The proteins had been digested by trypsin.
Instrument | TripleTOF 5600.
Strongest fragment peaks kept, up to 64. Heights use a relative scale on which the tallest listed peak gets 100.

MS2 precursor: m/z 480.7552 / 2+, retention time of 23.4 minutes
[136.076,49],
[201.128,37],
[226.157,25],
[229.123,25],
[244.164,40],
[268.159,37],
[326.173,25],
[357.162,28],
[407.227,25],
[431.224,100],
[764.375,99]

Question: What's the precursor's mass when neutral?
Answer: Applying (m/z − 1.00728) × 2 yields 959.496 Da.

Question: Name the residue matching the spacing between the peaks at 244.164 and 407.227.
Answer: The separation is 163.063, consistent with tyrosine (Y) at residue mass 163.063.

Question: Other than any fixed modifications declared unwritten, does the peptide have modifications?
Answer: No reportable modification.

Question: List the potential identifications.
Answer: VPLDEYPK
Conf.: 99%

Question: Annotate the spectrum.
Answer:
ion	m/z
y2	244.16
y3	407.23
y6	764.38
y7++	431.22
y2-H2O	226.16
internal PLD	326.17
imm. Y	136.08

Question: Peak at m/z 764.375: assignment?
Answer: The peak at m/z 764.375 is the ion y6, which here means the last 6 residues (LDEYPK), charge 1+.

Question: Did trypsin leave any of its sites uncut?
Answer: Missed cleavages: none.

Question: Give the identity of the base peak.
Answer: The peak at m/z 431.224 is assigned to y7++, which represents the last 7 residues (PLDEYPK), charge 2+.